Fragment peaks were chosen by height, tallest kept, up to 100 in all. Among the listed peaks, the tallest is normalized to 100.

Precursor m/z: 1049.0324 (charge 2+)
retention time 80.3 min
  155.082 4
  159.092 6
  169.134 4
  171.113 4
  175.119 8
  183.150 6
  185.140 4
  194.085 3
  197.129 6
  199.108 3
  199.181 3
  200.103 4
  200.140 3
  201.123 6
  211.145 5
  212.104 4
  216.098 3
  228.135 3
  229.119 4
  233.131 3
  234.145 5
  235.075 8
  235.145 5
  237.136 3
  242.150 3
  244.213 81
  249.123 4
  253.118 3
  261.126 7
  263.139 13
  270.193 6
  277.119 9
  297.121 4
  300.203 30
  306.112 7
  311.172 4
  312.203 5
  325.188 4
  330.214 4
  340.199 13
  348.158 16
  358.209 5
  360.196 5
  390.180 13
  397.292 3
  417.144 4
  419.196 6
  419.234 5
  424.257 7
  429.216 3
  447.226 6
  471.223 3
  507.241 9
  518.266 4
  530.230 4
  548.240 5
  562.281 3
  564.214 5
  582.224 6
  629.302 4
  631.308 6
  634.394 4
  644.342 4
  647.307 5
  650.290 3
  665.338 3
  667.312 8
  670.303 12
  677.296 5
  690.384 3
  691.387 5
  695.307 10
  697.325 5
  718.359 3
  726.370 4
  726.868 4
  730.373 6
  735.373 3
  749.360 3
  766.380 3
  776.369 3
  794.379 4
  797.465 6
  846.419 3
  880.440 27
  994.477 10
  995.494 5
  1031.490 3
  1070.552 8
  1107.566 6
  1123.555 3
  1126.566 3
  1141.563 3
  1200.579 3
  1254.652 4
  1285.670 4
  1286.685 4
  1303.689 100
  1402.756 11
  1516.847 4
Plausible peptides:
1. FEASM(ox)LVPVLNPIYSADSK (confidence 0.99)
Calculated mass: 2096.0500 Da
Share of listed intensity explained: 43%
Cleavages seen: 11 of 18
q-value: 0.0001
Neutral mass: 2096.050 Da
Fragment annotation: 1303.689: y(12) | 880.440: y(8) | 348.158: b(3) | 670.303: y(6) | 1402.756: y(13) | 994.477: y(9) | 695.307: b(6) | 277.119: b(2) | 507.241: y(5) | 667.312: a(6) | 424.257: PVLN internal | 306.112: ASM(ox) internal | 447.226: SM(ox)LV internal | 730.373: b(7)-CH4SO | 419.196: ASM(ox)L internal | 631.308: b(6)-CH4SO | 1107.566: y(10) | 582.224: b(5) | 647.307: PIYSAD internal | 360.196: M(ox)LV internal | 677.296: b(6)-H2O | 234.145: y(2) | 564.214: b(5)-H2O | 634.394: PVLNPI internal | 325.188: LNP internal | 1285.670: y(12)-H2O | 249.123: a(2) | 794.379: b(7) | 776.369: b(7)-H2O | 766.380: a(7)

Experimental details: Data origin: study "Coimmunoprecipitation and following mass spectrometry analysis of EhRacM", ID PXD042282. The sample analysed here came from Entamoeba histolytica HM-1:IMSS. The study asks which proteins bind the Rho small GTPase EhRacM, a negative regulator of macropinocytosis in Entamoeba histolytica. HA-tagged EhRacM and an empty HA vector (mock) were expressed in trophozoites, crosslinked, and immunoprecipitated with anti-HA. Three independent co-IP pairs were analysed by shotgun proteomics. The sample: strain: HM-1:IMSS; material: trophozoites; genotype: empty vector (pEhEx-HA mock); treatment: DSP crosslinking; medium: BIS medium; extract: anti-HA co-immunoprecipitation eluate. Cleaved with trypsin. The measurements were made on Orbitrap Fusion Lumos.